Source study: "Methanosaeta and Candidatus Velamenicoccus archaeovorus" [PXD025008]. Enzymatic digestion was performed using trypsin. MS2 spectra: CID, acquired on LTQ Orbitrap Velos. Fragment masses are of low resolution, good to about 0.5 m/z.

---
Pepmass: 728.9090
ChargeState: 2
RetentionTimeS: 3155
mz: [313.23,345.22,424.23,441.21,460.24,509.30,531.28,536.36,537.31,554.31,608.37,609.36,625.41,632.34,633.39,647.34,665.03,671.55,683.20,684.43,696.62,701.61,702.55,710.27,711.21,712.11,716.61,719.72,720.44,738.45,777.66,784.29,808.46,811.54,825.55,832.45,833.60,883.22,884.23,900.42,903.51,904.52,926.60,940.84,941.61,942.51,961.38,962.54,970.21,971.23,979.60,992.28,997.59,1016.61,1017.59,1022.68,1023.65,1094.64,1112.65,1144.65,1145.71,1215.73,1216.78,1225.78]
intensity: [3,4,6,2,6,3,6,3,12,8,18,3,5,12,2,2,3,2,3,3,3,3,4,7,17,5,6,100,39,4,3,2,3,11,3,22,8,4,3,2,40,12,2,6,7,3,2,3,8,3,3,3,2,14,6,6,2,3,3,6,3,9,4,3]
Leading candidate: QLAQIALSTADLGR
Probability correct: 0.99
Mods: none
Bonds covered: 11 of 13
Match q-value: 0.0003
Precursor neutral mass: 1455.803 Da
Interpreted peaks:
313.23,b3
345.22,y3
424.23,b4-NH3
441.21,b4
460.24,y4
531.28,y5
536.36,b5-H2O
537.31,b5-NH3
554.31,b5
608.37,b6-NH3
609.36,b6-NH3 iso1
625.41,b6
632.34,y6
633.39,y6 iso1
719.72,prec-H2O++
738.45,b7
808.46,b8-NH3
825.55,b8
832.45,y8
833.60,y8 iso1
903.51,y9
904.52,y9 iso1
926.60,b9
979.60,b10-H2O
997.59,b10
1016.61,y10
1017.59,y10 iso1
1094.64,b11-H2O
1112.65,b11
1144.65,y11
1145.71,y11 iso1
1215.73,y12
1216.78,y12 iso1
1225.78,b12